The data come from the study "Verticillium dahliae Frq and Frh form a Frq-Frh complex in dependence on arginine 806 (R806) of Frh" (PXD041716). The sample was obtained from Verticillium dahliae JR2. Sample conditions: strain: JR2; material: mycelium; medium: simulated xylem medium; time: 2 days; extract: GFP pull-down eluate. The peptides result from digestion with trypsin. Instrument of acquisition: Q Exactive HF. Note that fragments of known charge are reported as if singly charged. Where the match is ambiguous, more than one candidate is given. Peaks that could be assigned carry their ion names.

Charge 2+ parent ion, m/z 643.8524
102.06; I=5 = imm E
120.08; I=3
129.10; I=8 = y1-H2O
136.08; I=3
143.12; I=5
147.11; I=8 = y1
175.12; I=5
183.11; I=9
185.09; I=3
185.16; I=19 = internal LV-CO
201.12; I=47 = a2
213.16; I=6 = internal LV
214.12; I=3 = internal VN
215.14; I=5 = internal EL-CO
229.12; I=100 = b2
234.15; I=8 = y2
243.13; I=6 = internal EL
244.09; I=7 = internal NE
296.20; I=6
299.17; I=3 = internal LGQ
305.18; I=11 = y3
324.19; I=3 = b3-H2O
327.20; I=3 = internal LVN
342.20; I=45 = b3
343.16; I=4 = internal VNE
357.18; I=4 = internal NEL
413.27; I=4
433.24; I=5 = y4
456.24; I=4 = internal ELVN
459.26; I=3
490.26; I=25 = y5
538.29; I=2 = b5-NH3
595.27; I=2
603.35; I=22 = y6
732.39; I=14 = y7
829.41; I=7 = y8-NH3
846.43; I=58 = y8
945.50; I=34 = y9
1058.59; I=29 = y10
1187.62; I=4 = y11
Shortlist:
1. VELVNELGQASK (confident, 99%)
Modified residues: none | Molecular formula: C55H95N15O20 | Monoisotopic mass: 1285.6878 Da | Share of listed intensity explained: 92% | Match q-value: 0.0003 | Precursor neutral mass: 1285.690 Da | Specificity: one end was not made by the enzyme | Stretches of unproven order: none